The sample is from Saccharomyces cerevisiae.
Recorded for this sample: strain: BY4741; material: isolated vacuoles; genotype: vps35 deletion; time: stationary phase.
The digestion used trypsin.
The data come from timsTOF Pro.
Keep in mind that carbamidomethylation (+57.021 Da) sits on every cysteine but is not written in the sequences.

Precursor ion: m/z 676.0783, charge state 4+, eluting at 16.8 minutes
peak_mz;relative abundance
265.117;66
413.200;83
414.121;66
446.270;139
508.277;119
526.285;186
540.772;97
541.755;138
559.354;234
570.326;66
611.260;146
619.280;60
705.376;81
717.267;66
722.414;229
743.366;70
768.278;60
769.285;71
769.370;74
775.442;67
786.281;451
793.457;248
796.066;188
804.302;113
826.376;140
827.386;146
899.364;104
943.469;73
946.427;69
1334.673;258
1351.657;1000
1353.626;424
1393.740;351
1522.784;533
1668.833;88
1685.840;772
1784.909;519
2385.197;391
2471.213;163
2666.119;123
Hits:
1. NDSPSDTSIVYETVIHDNDLNKPK (fairly confident, 90%)
PTMs: none | Theoretical neutral mass: 2700.2879 Da | Precursor error: -1.4 ppm | Species: Saccharomyces cerevisiae | Observed mass: 2700.284 Da | Residues the ladder does not order: N1-S3, P4-T7, T13-I15, D17-K24
Assigned peaks: 540.772 y9(2+) | 717.267 b7 | 786.281 b8-18 | 804.302 b8 | 899.364 b9-18 | 943.469 y8 | 1393.740 y12 | 1522.784 y13 | 1668.833 y14-17 | 1685.840 y14 | 1784.909 y15 | 2385.197 y21